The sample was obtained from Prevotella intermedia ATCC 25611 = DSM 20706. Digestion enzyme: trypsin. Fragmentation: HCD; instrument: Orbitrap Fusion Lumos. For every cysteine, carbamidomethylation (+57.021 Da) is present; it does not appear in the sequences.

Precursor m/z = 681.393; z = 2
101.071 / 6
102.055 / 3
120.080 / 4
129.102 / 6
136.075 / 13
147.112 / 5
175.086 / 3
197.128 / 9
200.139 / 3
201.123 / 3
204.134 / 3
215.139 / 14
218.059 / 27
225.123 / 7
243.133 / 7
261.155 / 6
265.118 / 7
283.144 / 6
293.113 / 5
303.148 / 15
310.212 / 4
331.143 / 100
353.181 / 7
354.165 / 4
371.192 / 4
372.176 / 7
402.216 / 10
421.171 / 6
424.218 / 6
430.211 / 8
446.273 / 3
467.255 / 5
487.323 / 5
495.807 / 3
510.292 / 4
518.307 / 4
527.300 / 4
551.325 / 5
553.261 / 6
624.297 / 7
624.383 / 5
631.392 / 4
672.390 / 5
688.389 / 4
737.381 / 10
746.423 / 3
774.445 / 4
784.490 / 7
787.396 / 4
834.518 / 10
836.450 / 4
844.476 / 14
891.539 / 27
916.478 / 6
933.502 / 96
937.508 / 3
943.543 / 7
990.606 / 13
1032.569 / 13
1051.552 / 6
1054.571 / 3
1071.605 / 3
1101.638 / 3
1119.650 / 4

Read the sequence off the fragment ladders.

The precursor sits at m/z 681.393 with charge 2+, so the neutral mass is 1360.771 Da.

The y ions, taken from the C-terminus, build up from water plus a proton (19.018):
y1 147.112: +128.094 = K
y2 261.155: +114.043 = N
y4 487.323: +226.168 = a mass that would fit L/I + L/I
y5 624.383: +137.060 = H
y7 834.518: +210.135 = a gap that fits L/I + P (order open)
y8 891.539: +57.021 = G
y9 990.606: +99.067 = V
y10 1119.650: +129.044 = a mass that would fit E
What remains between the final y ion and the whole peptide (MH+)? 242.13 = a gap that fits E + L/I, or K + N (order open)

b series from the N-terminal end, starting value H+ (1.007):
b2 243.133: +242.126 = a gap that fits E + L/I, or K + N (order open)
b3 372.176: +129.043 = a mass that would fit E
b(n) 1101.638: +729.462 = an unread stretch
From the last b ion up to MH+ less water: 242.13 = a gap that fits E + L/I, or K + N (order open)

Partial sequence: <242.126><129.043>VG<210.135>H<226.168>NK.

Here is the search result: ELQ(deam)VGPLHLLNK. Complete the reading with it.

Gap 242.126 -> EL (242.127)
Gap 129.043 -> Q(deam) (129.043)
Gap 210.135 -> PL (210.137)
Gap 226.168 -> LL (226.168)
Whole peptide: calculated 1360.771 Da, measured 1360.771.

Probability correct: 98%
Marked peaks: a1 (102.055) | y1-H2O (129.102) | y1 (147.112) | a2 (215.139) | b2-H2O (225.123) | b2 (243.133) | y2 (261.155) | b3-H2O (354.165) | b3 (372.176) | y8 2+ (446.273) | y4 (487.323) | y9 2+ (495.807) | y5 (624.383) | parent-H2O 2+ (672.390) | y7 (834.518) | y8 (891.539) | y9 (990.606) | b10 (1101.638) | y10 (1119.650)